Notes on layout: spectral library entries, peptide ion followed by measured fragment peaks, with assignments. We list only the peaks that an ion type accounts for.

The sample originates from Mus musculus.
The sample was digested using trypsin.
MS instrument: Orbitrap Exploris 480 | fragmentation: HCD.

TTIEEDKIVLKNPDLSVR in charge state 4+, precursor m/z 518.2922
```text
	m/z 175.11 (I 27) <a2>
	m/z 203.10 (I 21) <b2>
	m/z 343.70 (I 34) <y6(2+)>
	m/z 344.19 (I 12) <y3-NH3>
	m/z 361.22 (I 13) <y3>
	m/z 400.20 (I 22) <b7-H2O(2+)>
	m/z 474.30 (I 31) <y4>
	m/z 570.83 (I 17) <y10(2+)>
	m/z 623.35 (I 9) <y16(3+)>
	m/z 686.38 (I 100) <y6>
	m/z 800.42 (I 42) <y7>
	m/z 877.99 (I 13) <y15(2+)>
	m/z 928.52 (I 12) <y8>
	m/z 1041.60 (I 15) <y9>
```
How sure: 99%

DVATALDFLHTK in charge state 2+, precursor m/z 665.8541
```text
	m/z 147.11 (I 24) <y1>
	m/z 187.11 (I 100) <a2>
	m/z 215.10 (I 39) <b2>
	m/z 286.14 (I 19) <b3>
	m/z 760.40 (I 27) <y6>
	m/z 873.48 (I 47) <y7>
```
How sure: 99%